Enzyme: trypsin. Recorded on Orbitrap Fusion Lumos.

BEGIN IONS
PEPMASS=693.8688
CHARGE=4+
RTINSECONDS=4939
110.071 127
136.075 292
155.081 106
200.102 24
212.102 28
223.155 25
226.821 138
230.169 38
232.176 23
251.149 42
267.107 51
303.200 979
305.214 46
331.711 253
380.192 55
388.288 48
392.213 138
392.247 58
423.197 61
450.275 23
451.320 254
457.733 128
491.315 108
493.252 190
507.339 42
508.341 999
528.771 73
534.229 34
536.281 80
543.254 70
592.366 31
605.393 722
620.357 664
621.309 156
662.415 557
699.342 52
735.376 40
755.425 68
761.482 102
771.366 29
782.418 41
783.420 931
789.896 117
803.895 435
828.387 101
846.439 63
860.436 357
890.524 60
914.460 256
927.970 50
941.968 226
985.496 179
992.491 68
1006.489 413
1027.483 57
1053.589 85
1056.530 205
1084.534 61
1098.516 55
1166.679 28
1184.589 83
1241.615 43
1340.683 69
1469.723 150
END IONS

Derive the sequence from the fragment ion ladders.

Neutral precursor mass: 2771.446 Da, from m/z 693.8688 at charge 4+.

Beginning at water plus a proton (19.018), read the y ions from the C-terminus:
y1 451.320: +432.302 = K(+304.21)
y2 508.341: +57.021 = G
y3 605.393: +97.052 = P
y4 662.415: +57.022 = G
y5 761.482: +99.067 = V
y6 890.524: +129.042 = E
y7 1053.589: +163.065 = Y
y8 1166.679: +113.090 = L/I
Gap between the last y ion and the whole peptide (MH+): 1605.77 = a stretch of undetermined residues

b series, N-terminal residue first, counted from a proton (1.007):
b1 392.247: +391.240 = S with the terminal +304.21
b2 491.315: +99.068 = V
b3 620.357: +129.042 = E
b4 783.420: +163.063 = Y
b5 914.460: +131.040 = M
b6 985.496: +71.036 = A
b7 1056.530: +71.034 = A
b8 1184.589: +128.059 = Q
b9 1241.615: +57.026 = G
b10 1340.683: +99.068 = V
b11 1469.723: +129.040 = E

From b 1469.723, y 1166.679 and the neutral mass: 137.06 = H

Match = (+304.21)-SVEYMAAQGVEHLYEVGPGK(+304.21), mass (calc.) = 2771.445 Da. These steps cannot tell L from I.

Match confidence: near certain, 99%
Identified fragments: {"451.320": "y1", "508.341": "y2", "605.393": "y3", "303.200": "y3²⁺", "662.415": "y4", "331.711": "y4²⁺", "761.482": "y5", "890.524": "y6", "1053.589": "y7", "1166.679": "y8", "392.247": "b1", "491.315": "b2", "620.357": "b3", "783.420": "b4", "914.460": "b5", "985.496": "b6", "1056.530": "b7", "1184.589": "b8", "1241.615": "b9", "1340.683": "b10", "1469.723": "b11", "803.895": "b12²⁺", "860.436": "b13²⁺", "941.968": "b14²⁺", "1006.489": "b15²⁺", "1084.534": "b17²⁺", "592.366": "a3", "755.425": "a4", "155.081": "int(GP)", "200.102": "int(AQ)", "212.102": "int(GPG)", "223.155": "int(HL-CO)", "251.149": "int(HL)", "267.107": "int(EH)", "380.192": "int(EHL)", "423.197": "int(GVEH)", "543.254": "int(EHLY)", "110.071": "imm. H", "136.075": "imm. Y", "305.214": "intact tag"}